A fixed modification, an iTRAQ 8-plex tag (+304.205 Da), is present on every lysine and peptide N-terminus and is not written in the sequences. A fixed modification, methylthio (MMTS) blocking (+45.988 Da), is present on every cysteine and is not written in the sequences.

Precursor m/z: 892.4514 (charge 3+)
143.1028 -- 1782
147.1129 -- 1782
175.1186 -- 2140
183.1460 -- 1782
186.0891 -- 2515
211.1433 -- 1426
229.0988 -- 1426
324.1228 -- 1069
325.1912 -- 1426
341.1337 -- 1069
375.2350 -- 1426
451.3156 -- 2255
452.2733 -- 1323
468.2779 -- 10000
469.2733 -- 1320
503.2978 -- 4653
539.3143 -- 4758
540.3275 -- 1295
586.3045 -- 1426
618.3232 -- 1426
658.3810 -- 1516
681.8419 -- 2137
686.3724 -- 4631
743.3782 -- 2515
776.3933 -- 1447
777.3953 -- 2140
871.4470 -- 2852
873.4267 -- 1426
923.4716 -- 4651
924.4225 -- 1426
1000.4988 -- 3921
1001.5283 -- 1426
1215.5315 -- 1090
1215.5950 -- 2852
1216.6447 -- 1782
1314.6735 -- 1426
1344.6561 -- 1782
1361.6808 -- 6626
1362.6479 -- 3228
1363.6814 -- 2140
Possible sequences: {"YAFGQETNVPLNNFSADQVTR": "99%"}
Elemental formula: C111[13C]7H179N32[15N]O38
Precursor mass error: +1.1 ppm
Source protein: NADH dehydrogenase [ubiquinone] 1 alpha subcomplex subunit 2 (NDUFA2, O43678)
Residues: 69-89
Precursor neutral mass: 2674.332 Da
Interpreted peaks: 175.1186 y(1) | 375.2350 y(3) | 503.2978 y(4) | 618.3232 y(5) | 776.3933 y(7) | 923.4716 y(8) | 1361.6808 y(12) | 468.2779 b(1) | 539.3143 b(2) | 686.3724 b(3) | 871.4470 b(5) | 1000.4988 b(6) | 1215.5950 b(8) | 1314.6735 b(9) | 1344.6561 y(12)-NH3 | 658.3810 a(3) | 186.0891 GQ internal | 211.1433 PL internal

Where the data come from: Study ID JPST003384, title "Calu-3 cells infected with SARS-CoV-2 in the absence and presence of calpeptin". organism=Homo sapiens. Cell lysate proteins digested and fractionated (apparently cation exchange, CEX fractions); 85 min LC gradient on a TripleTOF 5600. Experimental condition: strain: Calu-3; material: cells. Protease: trypsin. The mass spectrometer used for acquisition was TripleTOF 5600.